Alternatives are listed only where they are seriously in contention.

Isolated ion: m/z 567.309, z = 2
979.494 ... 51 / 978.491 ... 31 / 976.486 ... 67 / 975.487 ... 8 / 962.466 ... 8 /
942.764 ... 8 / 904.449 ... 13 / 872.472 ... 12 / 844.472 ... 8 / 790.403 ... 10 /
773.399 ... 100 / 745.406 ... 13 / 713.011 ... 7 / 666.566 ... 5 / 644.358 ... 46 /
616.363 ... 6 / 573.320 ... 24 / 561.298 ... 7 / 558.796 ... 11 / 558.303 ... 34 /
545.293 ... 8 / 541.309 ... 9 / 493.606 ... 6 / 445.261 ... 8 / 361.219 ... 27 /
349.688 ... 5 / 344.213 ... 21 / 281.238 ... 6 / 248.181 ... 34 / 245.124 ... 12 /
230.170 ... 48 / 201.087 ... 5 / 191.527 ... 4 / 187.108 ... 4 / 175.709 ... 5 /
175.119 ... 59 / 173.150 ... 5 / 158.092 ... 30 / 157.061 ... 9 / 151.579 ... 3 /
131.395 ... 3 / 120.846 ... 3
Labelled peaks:
ion	m/z
y1 +R	175.119
y3 +VS	361.219
y5 +AE	561.298
y7 +TQ	790.403
b1 +[+229.1629]-N	344.213
b2 +T	445.261
b3 +Q	573.320
b4 +A	644.358
b5 +E	773.399
b6 +V	872.472
y1-NH3	158.092
y2-NH3	245.124
a4	616.363
a5	745.406
a6	844.472
p-H2O^2	558.303
p-NH3^2	558.796
internal-VS	187.108
internal-AE	201.087
tag ion	230.170
Putative peptide: [+229.1629]-NTQAEVSR (prob. 0.99)
PTMs: a TMT 6/10/11-plex tag on the N-terminus; Chemical formula: C43[13C]4H81N14[15N]O17; Theoretical neutral mass: 1132.6039 Da; Matched intensity: 62%; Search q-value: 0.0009; Protein match: Ribosomal protein S6 kinase alpha-4 (RPS6KA4, O75676); Precursor neutral mass: 1132.603 Da; Order not shown by the fragments: none

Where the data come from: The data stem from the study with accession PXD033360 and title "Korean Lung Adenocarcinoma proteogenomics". This sample is of Homo sapiens origin. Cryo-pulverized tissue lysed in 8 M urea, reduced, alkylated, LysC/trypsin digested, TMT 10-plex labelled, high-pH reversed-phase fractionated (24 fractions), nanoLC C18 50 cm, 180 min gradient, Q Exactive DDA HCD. The sample: material: lung tissue; clinical group: never-smoker lung adenocarcinoma without EGFR or ALK alteration; extract: tryptic peptides, high-pH reversed-phase fraction, global proteome; fraction: 12. The digest was prepared with trypsin. Note that the data were acquired on Q Exactive with HCD fragmentation.